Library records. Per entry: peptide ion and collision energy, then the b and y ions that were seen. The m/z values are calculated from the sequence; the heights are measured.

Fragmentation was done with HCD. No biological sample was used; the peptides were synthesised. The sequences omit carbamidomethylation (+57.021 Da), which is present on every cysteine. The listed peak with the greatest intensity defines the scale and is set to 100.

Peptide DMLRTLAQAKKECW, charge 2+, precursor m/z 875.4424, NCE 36
'205.097','61' (y1)
'247.075','22' (b2)
'365.128','80' (y2)
'516.260','38' (b4)
'617.308','20' (b5)
'622.265','42' (y4)
'628.861','30' (b11²⁺)
'693.382','74' (b12²⁺)
'730.392','24' (b6)
'750.360','23' (y5)
'773.397','41' (b13²⁺)
'801.429','52' (b7)
'929.487','100' (b8)
'1000.524','77' (b9)
'1128.619','85' (b10)
'1256.714','31' (b11)

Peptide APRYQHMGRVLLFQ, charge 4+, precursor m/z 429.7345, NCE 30
'147.076','25' (y1)
'294.145','3' (y2)
'366.519','5' (b9³⁺)
'377.193','14' (b6²⁺)
'399.542','15' (b10³⁺)
'437.236','63' (b11³⁺)
'442.713','4' (b7²⁺)
'474.931','40' (b12³⁺)
'523.954','4' (b13³⁺)
'549.275','7' (b9²⁺)
'598.809','15' (b10²⁺)
'616.320','7' (b5)
'655.351','97' (b11²⁺)
'711.893','100' (b12²⁺)
'753.379','3' (b6)
'785.427','3' (b13²⁺)

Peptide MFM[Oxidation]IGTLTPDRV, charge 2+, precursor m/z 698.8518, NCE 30
'118.086','1' (y1)
'274.187','10' (y2)
'279.116','16' (b2)
'426.152','62' (b3)
'486.267','46' (y4)
'539.236','4' (b4)
'559.797','5' (y10²⁺)
'587.315','33' (y5)
'596.257','3' (b5)
'633.332','5' (y11²⁺)
'700.399','24' (y6)
'801.446','25' (y7)
'858.468','100' (y8)
'971.552','48' (y9)
'1118.587','15' (y10)
'1265.656','2' (y11)

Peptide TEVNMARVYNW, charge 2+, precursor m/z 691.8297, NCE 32
'205.097','22' (y1)
'231.098','100' (b2)
'319.140','12' (y2)
'330.166','10' (b3)
'401.697','3' (b7²⁺)
'444.209','5' (b4)
'451.232','1' (b8²⁺)
'575.249','4' (b5)
'581.272','1' (y4)
'737.373','13' (y5)
'802.388','16' (b7)
'808.410','38' (y6)
'901.456','13' (b8)
'939.451','29' (y7)
'1053.493','64' (y8)
'1064.519','18' (b9)
'1152.562','45' (y9)
'1178.562','14' (b10)
'1281.604','2' (y10)

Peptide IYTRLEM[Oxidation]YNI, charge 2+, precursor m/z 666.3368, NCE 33
'132.102','27' (y1)
'246.145','41' (y2)
'277.155','37' (b2)
'324.197','6' (b5²⁺)
'378.202','4' (b3)
'388.719','10' (b6²⁺)
'409.208','4' (y3)
'462.236','28' (b7²⁺)
'534.303','38' (b4)
'776.430','100' (b6)
'923.466','99' (b7)
'1055.519','31' (y8)
'1086.529','40' (b8)
'1200.572','30' (b9)
'1218.582','14' (y9)

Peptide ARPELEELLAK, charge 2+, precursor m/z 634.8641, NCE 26
'147.113','87' (y1)
'218.150','91' (y2)
'228.146','39' (b2)
'331.234','25' (y3)
'351.705','3' (y6²⁺)
'413.209','19' (b7²⁺)
'444.318','30' (y4)
'454.241','7' (b4)
'469.751','43' (b8²⁺)
'521.295','15' (y9²⁺)
'526.293','33' (b9²⁺)
'561.811','11' (b10²⁺)
'567.325','3' (b5)
'573.361','14' (y5)
'599.346','3' (y10²⁺)
'696.367','19' (b6)
'702.403','4' (y6)
'815.487','6' (y7)
'825.410','71' (b7)
'938.494','94' (b8)
'1041.583','59' (y9)
'1051.578','100' (b9)
'1122.615','98' (b10)